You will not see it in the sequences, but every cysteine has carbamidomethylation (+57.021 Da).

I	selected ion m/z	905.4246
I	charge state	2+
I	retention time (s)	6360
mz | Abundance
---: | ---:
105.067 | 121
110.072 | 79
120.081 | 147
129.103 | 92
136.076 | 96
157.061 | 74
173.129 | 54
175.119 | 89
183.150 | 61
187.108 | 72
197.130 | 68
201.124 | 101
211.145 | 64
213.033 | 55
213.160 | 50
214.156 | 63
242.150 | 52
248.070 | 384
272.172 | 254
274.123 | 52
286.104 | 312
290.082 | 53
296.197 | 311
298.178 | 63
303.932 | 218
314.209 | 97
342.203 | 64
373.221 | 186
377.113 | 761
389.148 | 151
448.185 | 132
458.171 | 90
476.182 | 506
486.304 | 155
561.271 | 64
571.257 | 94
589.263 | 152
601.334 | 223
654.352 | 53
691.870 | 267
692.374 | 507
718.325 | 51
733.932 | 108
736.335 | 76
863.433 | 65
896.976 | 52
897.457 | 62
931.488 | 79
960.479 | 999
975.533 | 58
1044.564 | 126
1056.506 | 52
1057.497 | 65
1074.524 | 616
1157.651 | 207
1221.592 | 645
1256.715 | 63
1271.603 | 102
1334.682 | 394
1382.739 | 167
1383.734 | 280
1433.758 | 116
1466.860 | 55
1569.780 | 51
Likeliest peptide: SCEVLFNPFDDITPR (prob. 99%)
Formula: C80H120N20O26S
Theoretical neutral mass: 1808.8403 Da
Matched intensity: 59%
Bond coverage: 12 of 14
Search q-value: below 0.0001
Order taken from the database: S1-C2, F9-D10
Peak labels:
- y8, 960.479
- b3, 377.113
- y10, 1221.592
- y9, 1074.524
- b4, 476.182
- y11, 1334.682
- b2, 248.070
- y2, 272.172
- y5, 601.334
- y3, 373.221
- y4, 486.304
- b5, 589.263
- int CEV, 389.148
- immonium F, 120.081
- a4, 448.185
- b5-H2O, 571.257
- b4-H2O, 458.171
- y1, 175.119
- b6, 736.335
- y9-NH3, 1057.497
- y7, 863.433
- a5, 561.271
- int EVL, 342.203
- int CE, 290.082
- y9-H2O, 1056.506
- b6-H2O, 718.325
- int VL, 213.160

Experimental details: This one is from Mus musculus. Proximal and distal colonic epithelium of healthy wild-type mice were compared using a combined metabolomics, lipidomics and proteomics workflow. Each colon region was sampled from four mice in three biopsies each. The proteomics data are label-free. Sample conditions: genotype: wild type; health: healthy. Digest: trypsin. For these measurements the instrument was Q Exactive HF-X and fragmentation was done by HCD.